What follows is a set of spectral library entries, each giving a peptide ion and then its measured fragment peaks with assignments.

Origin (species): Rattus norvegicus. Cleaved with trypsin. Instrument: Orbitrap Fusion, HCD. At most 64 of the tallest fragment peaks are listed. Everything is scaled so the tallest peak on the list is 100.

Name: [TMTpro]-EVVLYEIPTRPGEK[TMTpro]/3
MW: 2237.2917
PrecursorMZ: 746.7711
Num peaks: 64
120.0808 27
136.0758 19 imm Y
173.4983 48
173.5028 12
175.1191 8
179.1699 8
230.1702 45
233.1802 23
305.2145 41 tag ion
323.2251 16
338.1823 19
355.2085 8 internal-PTR
388.2876 12
406.2621 8 a1
420.2412 19
434.2569 83 b1
451.3198 55 y1
505.3307 17 a2
533.3250 53 b2
544.8234 15 y7++
601.3648 68 y8++
632.3210 13
632.3937 65 b3
734.4361 44 y4
752.9393 17 b10++
764.4827 9
803.9578 9 y11++
853.9949 16
893.4272 19
894.9965 15
903.0265 16 y13++
903.5015 20
908.5400 22 b5
929.4898 9
967.5485 11
1005.0717 9
1009.5829 8 a6
1030.5712 11
1037.5812 57 b6
1039.0861 28
1039.5848 56
1040.4932 8
1041.5907 68
1042.0928 100
1045.5950 8
1046.6049 13
1055.5919 9
1071.6088 13 y7-NH3
1088.6379 52 y7
1150.6671 23 b7
1201.7208 23 y8
1330.7662 15 y9
1447.7742 8
1493.8300 36 y10
1606.9114 25 y11
1705.9862 8 y12
1845.9567 8
1886.8344 9
1916.0155 15
1918.0294 19
1922.0385 10
1924.0448 15
1926.0481 14
1928.0587 32
Reliability: 0.99

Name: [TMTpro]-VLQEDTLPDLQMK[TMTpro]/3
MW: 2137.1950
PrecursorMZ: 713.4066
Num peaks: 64
120.0808 4
167.0815 7
173.4978 6
185.0920 22 internal-PD-CO
199.0713 8 internal-DT-H2O
201.1233 8
213.0870 92 internal-PD
217.0819 10 internal-DT
227.0663 9 internal-ED-H2O
230.1702 14
233.1802 5
241.0819 7
242.1499 13 internal-LQ
245.0766 5 internal-ED
258.1083 3 internal-QE
269.1607 5
280.1655 5
292.0928 5
298.1761 7
305.2143 21 tag ion
310.1034 11
323.2162 12
325.1870 5
326.1710 34 internal-LPD
328.1138 12
343.1973 11
346.7077 10
357.1768 4 internal-DLQ
373.1354 4 internal-QED
376.2878 20 a1
387.7377 7
388.2878 8
403.2793 3
404.2827 92 b1
426.2348 4
436.2188 4
451.3197 100 y1
454.2294 23 internal-PDLQ
486.7696 5
495.7747 16
517.3666 77 b2
518.2947 11 y6++
529.3144 3
534.3933 6
581.3582 3
582.3601 89 y2
617.4301 5 a3
645.4251 63 b3
692.4084 5 y3-H2O
693.3920 17 y3-NH3
710.4186 28 y3
746.4731 3 a4
774.4677 19 b4
823.5025 12 y4
889.4943 43 b5
938.5294 9 y5
946.5162 9
962.5468 7 a6
972.5314 38 b6-H2O
990.5421 39 b6
1035.5820 30 y6
1075.6307 6 a7
1085.6157 9 b7-H2O
1103.6256 12 b7
Reliability: 0.99

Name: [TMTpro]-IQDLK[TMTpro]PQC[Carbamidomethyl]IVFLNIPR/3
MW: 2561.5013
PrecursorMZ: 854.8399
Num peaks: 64
120.0810 6 imm F
173.4988 31
175.1192 13 y1
179.0486 9
226.1188 12 internal-PQ
230.1704 39
232.1770 8
233.1805 15
236.0702 10
255.1453 24 y2-NH3
272.1718 44 y2
305.2146 45 tag ion
312.1190 10
385.2560 14 y3
386.1493 16 internal-PQC[Carbamidomethyl]
388.2880 32
390.3039 26 a1
404.2831 12
418.2986 56 b1
437.7535 8
451.3201 9
461.3042 10
482.2719 6 y4-NH3
494.2954 6
499.2334 9 internal-PQC[Carbamidomethyl]I
499.2988 16 y4
546.3567 13 b2
551.3511 27
589.8910 18
598.3013 7 internal-PQC[Carbamidomethyl]IV
603.8884 75 b5++
612.3831 15 y5
661.3838 61 b3
745.3702 6 internal-PQC[Carbamidomethyl]IVF
759.4506 21 y6
774.4673 19 b4
782.9635 6
789.4783 7 internal-QDLK[TMTpro]
791.4936 15
796.4588 7 b8++
853.0017 10 b9++
858.5203 18 y7
874.4985 18
895.0262 6 y12++
895.5280 16
902.5359 8 b10++
903.0356 15 b10++ isotope
951.5696 10 y13++
952.0704 14 y13++ isotope
955.5206 9
971.6011 8 y8
987.5818 10
1046.6316 13
1049.6433 10
1050.6458 13
1073.6111 13
1131.6329 15 y9
1167.6764 7
1201.1838 6
1201.6890 19
1206.7698 6 b5
1259.6949 6 y10
1356.7440 98 y11
1357.7467 100 y11 isotope
Reliability: 0.99

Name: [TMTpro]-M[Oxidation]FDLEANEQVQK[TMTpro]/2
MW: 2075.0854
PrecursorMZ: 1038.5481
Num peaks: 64
138.0548 9
156.0767 16
173.4984 32
175.1190 10
230.1702 63
232.1767 12
233.1804 26
248.1939 14
276.2161 12
305.2143 63 tag ion
348.2567 10
360.2565 14
362.2355 8
388.2514 27
388.2879 24
392.2462 8
404.2826 7
418.2990 10
420.2410 23
436.2562 7
451.3197 100 y1
452.2495 25 b1
481.3092 56
519.3093 14
535.3195 12 b2-CH4SO
561.3671 8 y2-H2O
562.3516 13 y2-NH3
579.3782 70 y2
599.3171 8 b2
618.3776 15
619.4091 10
650.3465 81 b3-CH4SO
678.4463 31 y3
684.3522 7
714.3437 24 b3
747.4201 15
762.4294 8
762.4648 9
763.4301 24 b4-CH4SO
789.4747 7 y4-NH3
806.5047 18 y4
827.4288 8 b4
864.4787 7
892.4723 41 b5-CH4SO
935.5467 11 y5
956.4707 15 b5
963.4692 29
963.5068 7 b6-CH4SO
998.0392 14
1006.5491 79 precursor-CH4SO++
1030.0352 7 precursor-NH3++
1049.5889 17 y6
1077.5516 18 b7-CH4SO
1120.6257 20 y7
1206.5940 18 b8-CH4SO
1249.6692 11 y8
1303.6805 13
1334.6536 23 b9-CH4SO
1362.7524 12 y9
1433.7162 12 b10-CH4SO
1561.7805 8 b11-CH4SO
1851.9540 14
1855.9667 10
1857.9708 14
Reliability: 0.99

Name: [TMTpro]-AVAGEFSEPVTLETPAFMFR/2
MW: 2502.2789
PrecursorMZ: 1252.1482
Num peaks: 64
120.0807 5 imm F
158.0925 3 y1-NH3
169.0969 5 internal-PA
169.1334 3 internal-PV-CO
173.5023 11
175.1190 16 y1
179.1698 3
197.1283 3 internal-PV
230.1702 17
233.1803 6
251.1220 4 internal-FM-CO
279.1164 5 internal-FM
280.1658 6 internal-PVT-H2O
298.1763 6 internal-PVT
304.2307 3
305.1611 6 y2-NH3
305.2144 24 tag ion
316.1653 7 internal-PAF
348.2566 26 a1
376.2516 100 b1
418.2989 4
419.2103 4
432.2566 3
436.2011 3 y3-NH3
447.2055 3 internal-PAFM
447.3249 15 a2
451.3198 6
453.2285 5 y3
475.3197 69 b2
518.3621 3 a3
539.2806 3
546.3569 32 b3
600.2968 4 y4
603.3781 17 b4
604.3043 5
704.4257 11 a5
732.4203 29 b5
751.3589 7 y6-NH3
768.3857 22 y6
825.4075 9
852.4965 5
869.4330 23 y7
879.4890 14 b6
954.0236 13
966.5187 9 b7
998.4745 6 y8
1023.3426 3
1035.1324 3
1067.5641 4 a8
1077.5532 4 b8-H2O
1095.5634 18 b8
1111.5654 3 y9
1112.5616 6
1212.6067 7 y10
1213.6127 8 y10 isotope
1243.6478 3
1365.7037 4
1408.7264 25 y12
1409.7313 36 y12 isotope
1538.7760 4
1624.8008 6 y14
1625.8074 7 y14 isotope
1772.8774 6
1958.9366 5
Reliability: 0.99

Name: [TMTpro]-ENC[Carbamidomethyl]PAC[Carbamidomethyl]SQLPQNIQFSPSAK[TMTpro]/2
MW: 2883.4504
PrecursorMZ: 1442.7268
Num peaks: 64
158.3364 3
158.5884 3
173.4993 28
177.5790 4
195.4751 4
204.0866 5
226.1185 11 internal-PQ
230.1700 9
232.1767 6
233.1802 9
235.8198 3
272.1830 4
275.0808 4 internal-NC[Carbamidomethyl]
276.1342 4 internal-QF
305.2144 16 tag ion
329.1281 7 internal-C[Carbamidomethyl]PA
340.1614 17 internal-PQN
373.7162 3
376.1269 3 internal-C[Carbamidomethyl]SQ
387.3228 4
388.2870 6
406.2615 5 a1
425.2507 7
434.2566 31 b1
451.3195 39 y1
453.2458 9 internal-LPQN
520.3047 4 a2
522.3564 19 y2
544.2176 9 internal-PAC[Carbamidomethyl]SQ
544.2684 4
548.2998 21 b2
581.3024 7 internal-PQNIQ
609.3876 9 y3
657.3011 5 internal-PAC[Carbamidomethyl]SQL
680.3354 24 a3
688.4315 4 y4-H2O
705.4395 7
706.4411 100 y4
708.3296 31 b3
793.4732 54 y5
805.3851 7 b4
848.4246 9 a5
858.4082 4 b5-H2O
876.4188 23 b5
940.5405 18 y6
945.4420 4
1008.4543 8 a6
1036.4507 14 b6
1051.5760 8 y7-NH3
1068.6016 14 y7
1113.1768 6
1123.4822 9 b7
1140.5099 7
1223.5480 7 a8
1233.5316 7 b8-H2O
1251.5400 24 b8
1336.6277 7 a9
1346.7920 5
1364.4774 4
1364.6244 27 b9
1508.9045 4
1520.8370 10 y11
1579.1417 4
1688.3323 5
Reliability: 0.99